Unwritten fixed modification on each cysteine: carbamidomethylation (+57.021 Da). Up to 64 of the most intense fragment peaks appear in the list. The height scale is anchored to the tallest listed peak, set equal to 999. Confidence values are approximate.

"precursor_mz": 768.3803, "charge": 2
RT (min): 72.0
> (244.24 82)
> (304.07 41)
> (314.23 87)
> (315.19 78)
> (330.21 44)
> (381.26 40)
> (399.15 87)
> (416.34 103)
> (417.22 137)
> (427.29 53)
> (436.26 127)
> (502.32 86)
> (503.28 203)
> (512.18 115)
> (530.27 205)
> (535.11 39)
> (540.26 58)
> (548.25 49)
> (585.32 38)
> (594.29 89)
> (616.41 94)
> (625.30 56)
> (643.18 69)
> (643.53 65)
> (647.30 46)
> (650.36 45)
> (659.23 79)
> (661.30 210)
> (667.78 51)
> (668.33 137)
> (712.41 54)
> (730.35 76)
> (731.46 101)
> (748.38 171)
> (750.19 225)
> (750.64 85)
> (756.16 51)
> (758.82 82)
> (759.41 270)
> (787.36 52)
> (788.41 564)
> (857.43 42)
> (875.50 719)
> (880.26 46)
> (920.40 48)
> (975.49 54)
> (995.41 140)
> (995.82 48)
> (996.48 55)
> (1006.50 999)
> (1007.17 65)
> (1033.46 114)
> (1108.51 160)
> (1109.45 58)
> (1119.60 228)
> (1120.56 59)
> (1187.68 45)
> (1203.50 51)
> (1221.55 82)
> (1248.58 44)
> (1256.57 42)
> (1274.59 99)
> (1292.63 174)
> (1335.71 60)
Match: LSSEIMSGDLSTAPK
Confidence: secure
Modifications: none
Chemical formula: C64H110N16O25S
Calculated mass: 1534.7549 Da
Cleavages seen: 12 of 14
Species: Prymnesium parvum
Neutral mass: 1534.746 Da
Peak assignments:
> (244.24 82) = y2+
> (304.07 41) = unknown
> (314.23 87) = unknown
> (315.19 78) = y3+
> (330.21 44) = unknown
> (381.26 40) = unknown
> (399.15 87) = b4-H2O+ or y4-NH3+
> (416.34 103) = y4+
> (417.22 137) = b4+
> (427.29 53) = unknown
> (436.26 127) = unknown
> (502.32 86) = a5+
> (503.28 203) = y5+
> (512.18 115) = b5-H2O+
> (530.27 205) = b5+
> (535.11 39) = unknown
> (540.26 58) = unknown
> (548.25 49) = unknown
> (585.32 38) = unknown
> (594.29 89) = unknown
> (616.41 94) = y6+
> (625.30 56) = unknown
> (643.18 69) = unknown
> (643.53 65) = unknown
> (647.30 46) = unknown
> (650.36 45) = unknown
> (659.23 79) = unknown
> (661.30 210) = b6+
> (667.78 51) = unknown
> (668.33 137) = y13++
> (712.41 54) = unknown
> (730.35 76) = b7-H2O+
> (731.46 101) = y7+
> (748.38 171) = b7+
> (750.19 225) = unknown
> (750.64 85) = unknown
> (756.16 51) = unknown
> (758.82 82) = unknown
> (759.41 270) = prec-H2O++
> (787.36 52) = b8-H2O+
> (788.41 564) = y8+
> (857.43 42) = y9-H2O+
> (875.50 719) = y9+
> (880.26 46) = unknown
> (920.40 48) = b9+
> (975.49 54) = unknown
> (995.41 140) = unknown
> (995.82 48) = unknown
> (996.48 55) = unknown
> (1006.50 999) = y10+
> (1007.17 65) = unknown
> (1033.46 114) = b10+
> (1108.51 160) = unknown
> (1109.45 58) = unknown
> (1119.60 228) = y11+
> (1120.56 59) = b11+
> (1187.68 45) = unknown
> (1203.50 51) = b12-H2O+
> (1221.55 82) = b12+
> (1248.58 44) = y12+
> (1256.57 42) = unknown
> (1274.59 99) = b13-H2O+
> (1292.63 174) = b13+
> (1335.71 60) = y13+

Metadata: In terms of species, the sample is from Prymnesium parvum. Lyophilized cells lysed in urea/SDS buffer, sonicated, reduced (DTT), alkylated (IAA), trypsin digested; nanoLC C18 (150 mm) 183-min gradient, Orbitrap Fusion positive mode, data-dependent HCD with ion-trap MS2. Sample conditions: strain: 12B1; material: lyophilized cell pellet; extract: tryptic peptides (urea/SDS lysate). Peptides were generated by digestion with trypsin. These are CID spectra acquired on Orbitrap Fusion. Expect fragment mass errors of up to 0.5 m/z.